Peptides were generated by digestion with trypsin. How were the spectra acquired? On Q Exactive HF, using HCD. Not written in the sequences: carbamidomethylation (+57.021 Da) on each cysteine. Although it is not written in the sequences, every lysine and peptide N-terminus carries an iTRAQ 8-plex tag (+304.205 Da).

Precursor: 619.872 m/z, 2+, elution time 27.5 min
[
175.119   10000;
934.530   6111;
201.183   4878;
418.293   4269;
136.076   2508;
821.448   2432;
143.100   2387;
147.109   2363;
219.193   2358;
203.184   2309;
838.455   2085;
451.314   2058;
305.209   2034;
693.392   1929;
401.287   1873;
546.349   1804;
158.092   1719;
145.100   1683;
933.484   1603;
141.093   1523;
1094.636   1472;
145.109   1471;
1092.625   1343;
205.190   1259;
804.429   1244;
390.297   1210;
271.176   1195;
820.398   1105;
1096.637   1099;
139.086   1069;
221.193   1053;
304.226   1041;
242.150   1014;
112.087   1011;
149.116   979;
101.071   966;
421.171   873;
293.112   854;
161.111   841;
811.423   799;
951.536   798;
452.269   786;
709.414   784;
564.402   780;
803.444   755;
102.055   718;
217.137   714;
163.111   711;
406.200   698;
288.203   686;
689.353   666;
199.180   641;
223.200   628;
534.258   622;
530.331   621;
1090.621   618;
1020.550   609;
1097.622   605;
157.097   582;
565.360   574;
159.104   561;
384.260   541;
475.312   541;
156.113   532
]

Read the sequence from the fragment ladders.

The precursor at m/z 619.872, charge 2+, has a neutral mass of 1237.729 Da.

y-ion series, C-terminus onward, starting at 19.018 (water plus a proton):
y1 175.119: +156.101 = R
y2 288.203: +113.084 = L/I
y3 401.287: +113.084 = L/I
y4 530.331: +129.044 = E
y5 693.392: +163.061 = Y
y6 821.448: +128.056 = Q
MH+ - last y ion: 417.29 = L/I with the terminal +304.21

b ions in order from the N-terminus, measured from a proton (1.007):
b1 418.293: +417.286 = L/I with the terminal +304.21
b2 546.349: +128.056 = Q
b3 709.414: +163.065 = Y
b4 838.455: +129.041 = E
b5 951.536: +113.081 = L/I
Subtracting water and the last b ion from MH+: 269.19 = a gap, perhaps L/I + R

It matches IQYELIR, which is 1237.734 Da by calculation. The mass differences alone cannot distinguish L from I.

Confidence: 0.99
Marked peaks:
y1 175.119
b5-NH3 934.530
b1 418.293
imm Y 136.076
y6 821.448
b4 838.455
whole tag 305.209
y5 693.392
y3 401.287
b2 546.349
y1-NH3 158.092
y6-NH3 804.429
a1 390.297
y2-NH3 271.176
imm R-NH3 112.087
imm Q 101.071
internal-QYE 421.171
internal-YE 293.112
b5 951.536
b3 709.414
y6-H2O 803.444
imm E 102.055
y2 288.203
y4 530.331
y3-NH3 384.260